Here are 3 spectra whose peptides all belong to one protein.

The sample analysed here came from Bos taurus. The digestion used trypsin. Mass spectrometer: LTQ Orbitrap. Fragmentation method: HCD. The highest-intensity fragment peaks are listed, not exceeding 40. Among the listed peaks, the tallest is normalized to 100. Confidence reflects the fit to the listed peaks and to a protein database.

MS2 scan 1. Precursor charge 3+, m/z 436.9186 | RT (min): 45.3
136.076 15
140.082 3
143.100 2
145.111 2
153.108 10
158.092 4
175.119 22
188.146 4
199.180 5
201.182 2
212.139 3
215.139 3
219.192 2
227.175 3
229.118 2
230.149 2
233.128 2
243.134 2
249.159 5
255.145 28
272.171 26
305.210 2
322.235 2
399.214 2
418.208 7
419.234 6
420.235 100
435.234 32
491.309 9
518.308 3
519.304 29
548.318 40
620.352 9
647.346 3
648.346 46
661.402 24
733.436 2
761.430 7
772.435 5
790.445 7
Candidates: {"(+304.21)-DVELLYPR": 0.99}
Peak identities:
136.076 → imm. Y
158.092 → y1-17
175.119 → y1
199.180 → internal LL-28
215.139 → internal EL-28
227.175 → internal LL
229.118 → internal VE
243.134 → internal EL
255.145 → y2-17
272.171 → y2
305.210 → cleaved tag
418.208 → y3-17
420.235 → b1
435.234 → y3
491.309 → a2
519.304 → b2
548.318 → y4
620.352 → a3
648.346 → b3
661.402 → y5
733.436 → a4
761.430 → b4
772.435 → y6-18
790.445 → y6

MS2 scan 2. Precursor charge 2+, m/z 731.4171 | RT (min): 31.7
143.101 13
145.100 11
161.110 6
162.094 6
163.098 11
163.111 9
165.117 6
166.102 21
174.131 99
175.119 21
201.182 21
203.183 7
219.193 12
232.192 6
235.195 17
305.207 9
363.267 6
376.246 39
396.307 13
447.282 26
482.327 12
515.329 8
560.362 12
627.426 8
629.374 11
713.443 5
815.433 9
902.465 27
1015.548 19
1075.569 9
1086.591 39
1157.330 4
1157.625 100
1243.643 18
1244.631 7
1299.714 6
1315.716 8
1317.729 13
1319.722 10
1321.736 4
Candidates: {"(+304.21)-AAISGENAGLVR": 0.99}
Peak identities:
175.119 → y1
376.246 → b1
447.282 → b2
515.329 → y5
560.362 → b3
629.374 → y6
815.433 → y8
902.465 → y9
1015.548 → y10
1075.569 → b9
1086.591 → y11

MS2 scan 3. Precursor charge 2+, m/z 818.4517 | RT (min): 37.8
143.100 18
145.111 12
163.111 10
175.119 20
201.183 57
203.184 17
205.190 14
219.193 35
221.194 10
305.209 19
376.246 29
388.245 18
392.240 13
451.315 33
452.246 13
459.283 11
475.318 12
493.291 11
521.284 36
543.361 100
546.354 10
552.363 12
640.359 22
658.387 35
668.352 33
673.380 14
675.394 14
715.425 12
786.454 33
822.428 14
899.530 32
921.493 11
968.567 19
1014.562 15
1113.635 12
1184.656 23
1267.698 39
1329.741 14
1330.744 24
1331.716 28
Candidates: {"(+304.21)-M(+15.99)AVDAAVDGVVIR": 0.99}
Peak identities:
175.119 → y1
452.246 → b1
543.361 → y5
658.387 → y6
673.380 → b4-64
786.454 → parent-64^2
899.530 → y9
1014.562 → y10
1113.635 → y11
1184.656 → y12
Likely also present: (+304.21)-SEFPGVYTK(+304.21) (2+, m/z 818.46): y1 451.315, b2 521.284, y2 552.363, b3 668.352, y3 715.425, b5 822.428, b6 921.493, y6 968.567

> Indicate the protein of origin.
Inter-alpha-trypsin inhibitor heavy chain H1 (ITIH1, Q0VCM5).

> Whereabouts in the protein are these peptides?
MAVDAAVDGVVIR (37-49), AAISGENAGLVR (121-132), DVELLYPR (477-484).

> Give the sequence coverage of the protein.
4%, that is 33 of 906 residues.